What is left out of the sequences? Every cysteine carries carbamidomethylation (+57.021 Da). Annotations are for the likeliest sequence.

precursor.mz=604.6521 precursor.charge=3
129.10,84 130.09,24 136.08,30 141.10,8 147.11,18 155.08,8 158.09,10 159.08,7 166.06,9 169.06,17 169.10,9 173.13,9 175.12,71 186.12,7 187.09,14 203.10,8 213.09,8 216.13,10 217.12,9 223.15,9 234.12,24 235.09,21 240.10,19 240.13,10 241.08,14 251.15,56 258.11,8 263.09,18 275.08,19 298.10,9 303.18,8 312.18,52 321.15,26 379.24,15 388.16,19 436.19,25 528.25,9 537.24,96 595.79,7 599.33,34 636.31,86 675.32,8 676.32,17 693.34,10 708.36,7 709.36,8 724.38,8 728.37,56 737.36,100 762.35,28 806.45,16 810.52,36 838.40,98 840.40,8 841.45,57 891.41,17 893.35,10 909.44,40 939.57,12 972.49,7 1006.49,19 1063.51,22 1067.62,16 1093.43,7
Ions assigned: y1 175.12; y3 436.19; y4 537.24; y5 636.31; y6 737.36; y7 838.40; y8 909.44; y9 1006.49; y10 1063.51; b2 251.15; b3 379.24; b7 806.45; y1-NH3 158.09; a2 223.15; internal PA-CO 141.10; internal GP 155.08; internal PA 169.10; internal TT 203.10; internal EQ-H2O 240.10; internal EQ 258.11
Plausible peptides: {"LHKLEQGPATTVTCTR": "firm"}
Modifications: only the fixed ones; Monoisotopic mass: 1810.9360 Da; Precursor mass error: -0.8 ppm; Explained intensity: 47%; Neutral mass: 1810.934 Da; Order not shown by the fragments: L1-H2, L4-Q6, C14-T15

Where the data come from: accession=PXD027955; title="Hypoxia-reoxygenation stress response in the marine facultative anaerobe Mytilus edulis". Sample source (organism): Mytilus edulis. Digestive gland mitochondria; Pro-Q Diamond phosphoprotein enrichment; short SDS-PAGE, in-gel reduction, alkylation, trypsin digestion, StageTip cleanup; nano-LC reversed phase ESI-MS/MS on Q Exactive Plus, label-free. Digestion was done with trypsin.